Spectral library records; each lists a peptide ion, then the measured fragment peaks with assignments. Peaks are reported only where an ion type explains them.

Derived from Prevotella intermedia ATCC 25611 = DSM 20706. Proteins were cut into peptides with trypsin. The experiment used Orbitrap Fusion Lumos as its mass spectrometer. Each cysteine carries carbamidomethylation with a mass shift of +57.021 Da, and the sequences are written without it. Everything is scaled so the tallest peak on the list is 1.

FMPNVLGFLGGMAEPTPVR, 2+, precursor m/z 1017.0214
120.080 (0.04) = imm F, 175.119 (0.05) = y1, 184.108 (0.05) = internal PN-CO, 212.103 (0.66) = internal PN, 251.121 (0.12) = a2,
279.116 (0.05) = b2, 311.171 (0.86) = internal PNV, 318.180 (0.04) = internal LGF, 354.213 (0.08) = y3-NH3, 371.241 (0.10) = y3,
424.255 (0.10) = internal PNVL, 442.211 (0.06) = internal MPNV, 472.289 (0.04) = y4, 481.277 (0.07) = internal PNVLG, 552.310 (0.06) = y5-NH3,
569.341 (0.42) = y5, 589.280 (0.05) = b5, 628.343 (0.10) = internal PNVLGF, 698.382 (0.06) = y6, 769.420 (0.10) = y7,
900.462 (0.07) = y8, 957.483 (0.23) = y9, 1014.502 (0.75) = y10, 1127.587 (0.49) = y11, 1274.658 (0.23) = y12,
1331.676 (1.00) = y13, 1444.761 (0.70) = y14, 1543.824 (0.14) = y15, 1754.915 (0.06) = y17
Confidence in the match: 99%